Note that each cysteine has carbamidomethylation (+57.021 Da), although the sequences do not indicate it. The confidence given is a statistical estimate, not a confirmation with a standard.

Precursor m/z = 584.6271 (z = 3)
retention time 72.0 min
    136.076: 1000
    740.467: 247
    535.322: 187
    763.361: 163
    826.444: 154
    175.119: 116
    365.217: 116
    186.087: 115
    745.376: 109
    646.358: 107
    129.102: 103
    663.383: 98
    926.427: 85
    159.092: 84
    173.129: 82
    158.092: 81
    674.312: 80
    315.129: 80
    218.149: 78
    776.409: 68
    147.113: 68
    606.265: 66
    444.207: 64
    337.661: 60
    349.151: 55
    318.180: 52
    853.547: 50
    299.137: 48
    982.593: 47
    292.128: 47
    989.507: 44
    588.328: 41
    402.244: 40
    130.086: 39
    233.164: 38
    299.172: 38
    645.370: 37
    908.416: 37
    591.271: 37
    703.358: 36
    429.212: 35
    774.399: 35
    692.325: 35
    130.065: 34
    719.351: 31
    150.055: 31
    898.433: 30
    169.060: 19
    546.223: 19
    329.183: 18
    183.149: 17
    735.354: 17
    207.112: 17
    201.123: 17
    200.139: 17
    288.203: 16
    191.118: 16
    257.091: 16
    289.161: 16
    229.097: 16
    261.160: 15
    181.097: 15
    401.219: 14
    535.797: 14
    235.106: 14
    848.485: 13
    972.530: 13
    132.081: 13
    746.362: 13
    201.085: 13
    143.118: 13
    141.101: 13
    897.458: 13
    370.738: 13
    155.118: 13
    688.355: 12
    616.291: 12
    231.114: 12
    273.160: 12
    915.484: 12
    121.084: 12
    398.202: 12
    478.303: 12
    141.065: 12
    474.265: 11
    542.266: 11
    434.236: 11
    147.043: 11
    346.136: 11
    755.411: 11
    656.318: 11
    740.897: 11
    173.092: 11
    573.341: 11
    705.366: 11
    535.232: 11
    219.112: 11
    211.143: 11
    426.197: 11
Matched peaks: 147.113 [y1 +K], 218.149 [y2 +A], 365.217 [y3 +F], 478.303 [y4 +L], 535.322 [y5 +G], 663.383 [y6 +Q], 826.444 [y7 +Y], 989.507 [y8 +Y], 200.139 [b2 +KA], 329.183 [b3 +E], 444.207 [b4 +D], 591.271 [b5 +F], 692.325 [b6 +T], 763.361 [b7 +A], 926.427 [b8 +Y], 129.102 [y1-18], 130.086 [y1-17], 201.123 [y2-17], 646.358 [y6-17], 426.197 [b4-18], 674.312 [b6-18], 337.661 [b6-18^2], 908.416 [b8-18], 898.433 [a8], 173.092 [int. TA], 191.118 [int. FA-28], 201.085 [int. AE], 207.112 [int. AY-28], 219.112 [int. FA], 233.164 [int. LF-28], 235.106 [int. AY], 261.160 [int. LF], 292.128 [int. YQ], 299.172 [int. QGL], 318.180 [int. GLF], 349.151 [int. YQG], 136.076 [Imm-Y]
Best hit: KAEDFTAYYQGLFAK (confidence 0.99)
Molecular formula: C83H118N18O24; Calculated monoisotopic mass: 1750.8566 Da; Matched intensity: 59%; Backbone bonds with an ion: 13 of 14; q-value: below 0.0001; Source protein: Thiaminase-2/PQQC domain-containing protein (DPMN_125119, A0A9D4GTD5); Position in protein: 108-122; Measured neutral mass: 1750.859 Da; Order not fixed by the main ion series: K1-A2
Probable co-eluting peptide: NAELPLLLER, charge 2, m/z 584.34; its peaks: 175.119 [y1], 186.087 [b2], 315.129 [b3], 740.467 [y6], 853.547 [y7], 982.593 [y8]

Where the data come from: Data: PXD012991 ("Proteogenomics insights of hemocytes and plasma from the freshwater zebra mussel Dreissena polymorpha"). Source organism: Dreissena polymorpha. Peptides were produced with trypsin as the protease. Analysis was carried out on Q Exactive.